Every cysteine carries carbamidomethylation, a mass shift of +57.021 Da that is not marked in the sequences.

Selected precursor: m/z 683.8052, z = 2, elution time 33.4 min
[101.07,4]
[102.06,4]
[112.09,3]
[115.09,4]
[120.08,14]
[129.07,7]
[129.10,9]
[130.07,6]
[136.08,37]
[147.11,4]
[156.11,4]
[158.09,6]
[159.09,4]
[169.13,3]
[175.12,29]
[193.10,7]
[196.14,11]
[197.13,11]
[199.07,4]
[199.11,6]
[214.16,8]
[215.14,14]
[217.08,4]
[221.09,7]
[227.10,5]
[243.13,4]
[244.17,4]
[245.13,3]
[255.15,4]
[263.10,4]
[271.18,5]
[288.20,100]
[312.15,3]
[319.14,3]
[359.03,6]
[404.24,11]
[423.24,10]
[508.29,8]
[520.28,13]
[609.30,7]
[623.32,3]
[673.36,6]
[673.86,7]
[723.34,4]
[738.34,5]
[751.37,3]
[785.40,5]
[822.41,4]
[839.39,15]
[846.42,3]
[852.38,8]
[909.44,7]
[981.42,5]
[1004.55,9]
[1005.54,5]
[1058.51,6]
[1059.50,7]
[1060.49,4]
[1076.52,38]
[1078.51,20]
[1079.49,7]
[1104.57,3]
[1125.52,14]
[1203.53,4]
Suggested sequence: YGSGYTEADFTR
Estimated probability: 0.90
Modifications: none
Calculated mass: 1365.5837 Da
Precursor mass error: +8.9 ppm
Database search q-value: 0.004
From protein: Uncharacterized protein (PTTT1_LOCUS31259, A0A8J9SQ49)
Residues: 169-180
Protein's organism: Phaeodactylum tricornutum
Residues the ladder does not order: S3-Y5, A8-D9, F10-T11
Peak labels: 136.08 imm Y, 175.12 y1, 839.39 y7, 120.08 imm F, 423.24 y3, 221.09 b2, 609.30 y5, 193.10 a2, 158.09 y1-NH3, 738.34 y6, 102.06 imm E, 1203.53 y11, 112.09 imm R-NH3

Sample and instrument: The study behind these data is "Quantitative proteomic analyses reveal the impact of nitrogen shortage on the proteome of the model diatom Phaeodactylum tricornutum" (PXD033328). The origin of the sample is Phaeodactylum tricornutum. The sample was digested using trypsin. The instrument was Q Exactive HF, and the fragmentation method was HCD.